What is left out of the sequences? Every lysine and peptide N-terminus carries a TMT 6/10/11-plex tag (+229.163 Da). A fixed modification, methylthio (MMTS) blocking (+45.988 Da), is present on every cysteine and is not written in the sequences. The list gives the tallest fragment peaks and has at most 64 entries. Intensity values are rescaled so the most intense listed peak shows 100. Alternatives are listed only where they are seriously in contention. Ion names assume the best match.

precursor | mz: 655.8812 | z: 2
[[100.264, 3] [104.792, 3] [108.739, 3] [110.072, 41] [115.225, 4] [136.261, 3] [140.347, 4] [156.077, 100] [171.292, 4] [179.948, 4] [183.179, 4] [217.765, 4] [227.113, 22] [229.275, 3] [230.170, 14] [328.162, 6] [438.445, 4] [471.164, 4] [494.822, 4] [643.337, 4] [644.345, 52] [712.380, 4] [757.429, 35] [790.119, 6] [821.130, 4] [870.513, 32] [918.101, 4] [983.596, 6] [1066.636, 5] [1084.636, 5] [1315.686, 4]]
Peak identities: Imm-H at 110.072, y1 at 156.077, y2 at 227.113, tag ion at 230.170, y3 at 328.162, b4 at 644.345, b5 at 757.429, b6 at 870.513, b7 at 983.596, b8-H2O at 1066.636, b8 at 1084.636
Sequences that fit:
- IGEDILITAH | 0.99
PTMs: only the fixed ones | Molecular formula: C56[13C]4H100N13[15N]O18 | Theoretical neutral mass: 1309.7445 Da | Error: +2.6 ppm | Cleavages seen: 6 of 9 | Observed mass: 1309.748 Da | Termini: one end was not made by the enzyme

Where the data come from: The sample was obtained from Oryctolagus cuniculus. Sample conditions: strain: New Zealand White; material: left ventricular myocardium; tmt channels: daunorubicin-treated and saline control, 3 animals each. The enzyme used for digestion was trypsin. Fragmentation by HCD; spectra measured on Q Exactive.